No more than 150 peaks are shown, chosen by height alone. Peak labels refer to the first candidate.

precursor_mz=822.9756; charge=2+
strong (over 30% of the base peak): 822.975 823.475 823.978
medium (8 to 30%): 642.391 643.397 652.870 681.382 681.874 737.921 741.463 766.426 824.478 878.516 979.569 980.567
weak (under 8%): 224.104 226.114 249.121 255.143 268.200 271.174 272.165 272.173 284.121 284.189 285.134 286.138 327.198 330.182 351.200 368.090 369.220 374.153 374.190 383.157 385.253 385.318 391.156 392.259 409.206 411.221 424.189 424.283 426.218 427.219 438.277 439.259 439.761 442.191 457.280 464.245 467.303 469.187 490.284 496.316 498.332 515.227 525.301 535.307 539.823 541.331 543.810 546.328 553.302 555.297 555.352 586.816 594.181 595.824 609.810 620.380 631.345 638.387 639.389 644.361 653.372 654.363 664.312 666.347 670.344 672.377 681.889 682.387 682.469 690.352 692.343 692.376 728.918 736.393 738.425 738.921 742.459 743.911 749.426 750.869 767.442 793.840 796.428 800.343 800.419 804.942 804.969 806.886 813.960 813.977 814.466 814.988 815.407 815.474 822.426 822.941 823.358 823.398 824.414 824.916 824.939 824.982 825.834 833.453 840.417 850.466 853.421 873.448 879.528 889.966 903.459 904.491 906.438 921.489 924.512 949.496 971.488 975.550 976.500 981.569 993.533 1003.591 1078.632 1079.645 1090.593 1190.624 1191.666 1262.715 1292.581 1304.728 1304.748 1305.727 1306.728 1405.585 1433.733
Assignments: y2+ = 272.173 | y3+ = 385.253 | y4+ = 498.332 | y5+ = 555.352 | y6+ = 642.391 | y7+ = 741.463 | y8+ = 878.516 | y9+ = 979.569 | y9++ = 490.284 | y10+ = 1078.632 | y10++ = 539.823 | y12+ = 1304.728 | y12++ = 652.870 | y13++ = 681.382 | y14++ = 737.921 | y15++ = 766.426 | b5+ = 438.277 | b8+ = 767.442 | b9+ = 904.491 | b11+ = 1090.593 | y2-NH3+ = 255.143 | y11-NH3++ = 595.824 | y12-NH3++ = 644.361 | y13-H2O++ = 672.377 | y14-H2O++ = 728.918 | b8-H2O+ = 749.426 | precursor-H2O++ = 813.977 | precursor-NH3++ = 814.466 | precursor++ = 822.975 | int. GPE = 284.121 | int. PEVT = 427.219 | y6+ iso1 = 643.397 | y12++ iso1 = 653.372 | y13++ iso1 = 681.889 | y13++ iso2 = 682.387 | y14++ iso1 = 738.425 | y14++ iso2 = 738.921 | precursor++ iso1 = 823.475 | precursor++ iso2 = 823.978 | precursor++ iso3 = 824.478 | y9+ iso1 = 980.567 | y9+ iso2 = 981.569 | y10+ iso1 = 1079.645 | y12+ iso1 = 1305.727 | y12+ iso2 = 1306.728
Candidate: LGLGPEVTHVSGLLPR
Match probability: 99%
Could also be: n/a
Mods: none
Monoisotopic mass: 1643.9359 Da
Precursor mass error: +0.5 ppm
Matched intensity: 61%
Backbone bonds with an ion: 14 of 15
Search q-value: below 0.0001
Protein match: Matrix metalloproteinase-9 (Mmp9, P41245)
Taxon: Mus musculus
Measured neutral mass: 1643.937 Da

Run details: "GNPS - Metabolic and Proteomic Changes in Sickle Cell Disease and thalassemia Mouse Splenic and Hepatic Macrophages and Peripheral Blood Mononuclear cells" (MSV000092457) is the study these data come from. The sample comes from Mus musculus. Enzymatic digestion was performed using trypsin. The mass spectrometer used for acquisition was timsTOF Pro 2.